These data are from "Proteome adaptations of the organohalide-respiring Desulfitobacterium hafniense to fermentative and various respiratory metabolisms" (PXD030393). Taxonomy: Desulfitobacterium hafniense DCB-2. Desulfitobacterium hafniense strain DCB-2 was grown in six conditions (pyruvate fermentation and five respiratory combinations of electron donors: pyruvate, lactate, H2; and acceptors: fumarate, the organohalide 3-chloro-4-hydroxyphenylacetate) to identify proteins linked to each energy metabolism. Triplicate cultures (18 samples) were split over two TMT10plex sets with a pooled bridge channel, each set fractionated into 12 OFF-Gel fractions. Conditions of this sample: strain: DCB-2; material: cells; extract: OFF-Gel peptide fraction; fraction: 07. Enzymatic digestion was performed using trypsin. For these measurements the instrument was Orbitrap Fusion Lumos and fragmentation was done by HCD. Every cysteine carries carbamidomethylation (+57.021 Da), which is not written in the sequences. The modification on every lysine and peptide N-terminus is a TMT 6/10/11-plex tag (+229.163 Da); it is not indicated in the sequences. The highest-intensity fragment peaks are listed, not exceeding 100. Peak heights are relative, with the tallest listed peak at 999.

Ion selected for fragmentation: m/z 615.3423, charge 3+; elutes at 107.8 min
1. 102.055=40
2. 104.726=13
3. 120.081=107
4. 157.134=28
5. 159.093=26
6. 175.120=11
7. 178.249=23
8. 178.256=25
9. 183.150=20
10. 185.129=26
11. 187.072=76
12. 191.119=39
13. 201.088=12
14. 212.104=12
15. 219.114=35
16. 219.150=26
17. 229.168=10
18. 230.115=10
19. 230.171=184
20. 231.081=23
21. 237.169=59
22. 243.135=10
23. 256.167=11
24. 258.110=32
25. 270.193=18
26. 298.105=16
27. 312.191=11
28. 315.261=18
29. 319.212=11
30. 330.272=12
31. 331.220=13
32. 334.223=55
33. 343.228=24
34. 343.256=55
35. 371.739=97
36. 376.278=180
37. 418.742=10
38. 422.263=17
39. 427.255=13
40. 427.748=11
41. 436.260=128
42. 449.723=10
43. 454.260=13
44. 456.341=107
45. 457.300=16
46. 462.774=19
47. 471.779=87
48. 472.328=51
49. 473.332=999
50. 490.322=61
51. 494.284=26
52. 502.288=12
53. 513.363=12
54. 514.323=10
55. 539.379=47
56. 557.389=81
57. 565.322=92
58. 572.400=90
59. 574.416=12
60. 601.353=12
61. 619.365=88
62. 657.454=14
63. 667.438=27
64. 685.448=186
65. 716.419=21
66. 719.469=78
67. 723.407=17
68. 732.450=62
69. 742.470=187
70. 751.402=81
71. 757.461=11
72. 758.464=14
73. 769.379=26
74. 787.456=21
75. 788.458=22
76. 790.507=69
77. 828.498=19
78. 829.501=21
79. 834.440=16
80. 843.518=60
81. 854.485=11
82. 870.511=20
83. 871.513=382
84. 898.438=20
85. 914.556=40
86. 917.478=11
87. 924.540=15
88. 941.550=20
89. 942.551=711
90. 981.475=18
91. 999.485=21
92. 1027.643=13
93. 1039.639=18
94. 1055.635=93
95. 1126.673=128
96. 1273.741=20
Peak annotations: 102.055 immonium E | 159.093 immonium W | 230.171 intact tag | 331.220 b1 | 376.278 y1 | 490.322 y2 | 494.284 b2 | 565.322 b3 | 601.353 y3-H2O | 619.365 y3 | 723.407 a4 | 732.450 y4 | 751.402 b4 | 834.440 b5-CH4SO | 898.438 b5 | 981.475 b6-H2O | 999.485 b6
Ranking: {"TYAWM[Oxidation]TLLENK": "fairly high"}
Formula: C79[13C]8H136N16[15N]2O23S
Theoretical neutral mass: 1842.9956 Da
Matched intensity: 16%
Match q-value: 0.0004
From protein: Binding-protein-dependent transport systems inner membrane component (Dhaf_2581, B8FV99)
Residues: 109-119
Neutral mass: 1843.005 Da
Probably mixed in: ILTQGEAIAFVPK (3+), giving 456.341 b2 | 473.332 y2 | 557.389 b3 | 572.400 y3 | 685.448 b4 | 719.469 y4 | 742.470 b5 | 790.507 y5 | 871.513 b6 | 942.551 b7 | 1055.635 b8 | 1126.673 b9 | 1273.741 b10